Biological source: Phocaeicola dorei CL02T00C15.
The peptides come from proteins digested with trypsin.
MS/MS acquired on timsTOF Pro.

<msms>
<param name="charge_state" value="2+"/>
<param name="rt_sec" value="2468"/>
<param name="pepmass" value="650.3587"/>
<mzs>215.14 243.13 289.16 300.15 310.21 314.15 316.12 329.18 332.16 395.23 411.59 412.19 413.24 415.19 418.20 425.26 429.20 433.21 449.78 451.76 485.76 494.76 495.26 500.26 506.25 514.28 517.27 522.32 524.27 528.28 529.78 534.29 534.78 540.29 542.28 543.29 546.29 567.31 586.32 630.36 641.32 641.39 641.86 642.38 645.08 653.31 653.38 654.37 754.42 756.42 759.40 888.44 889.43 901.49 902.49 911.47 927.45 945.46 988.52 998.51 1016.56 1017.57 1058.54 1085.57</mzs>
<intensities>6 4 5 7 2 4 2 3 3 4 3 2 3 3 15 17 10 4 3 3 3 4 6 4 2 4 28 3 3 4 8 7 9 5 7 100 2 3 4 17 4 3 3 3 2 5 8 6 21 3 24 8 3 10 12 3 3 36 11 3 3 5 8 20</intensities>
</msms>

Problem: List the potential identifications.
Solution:
#1 TIPSFTIDHIR (prob. 99%)

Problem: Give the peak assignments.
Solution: 215.14 b2, 314.15 int. PSF-H2O, 332.16 int. PSF, 425.26 y3, 433.21 int. PSFT, 485.76 y8-H2O^2, 494.76 y8^2, 528.28 b5-H2O, 534.29 y9-H2O^2, 534.78 y9-NH3^2, 540.29 y4, 543.29 y9^2, 546.29 b5, 653.38 y5, 754.42 y6, 901.49 y7, 988.52 y8, 1085.57 y9

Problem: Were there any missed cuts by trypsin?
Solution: Missed cleavages: none.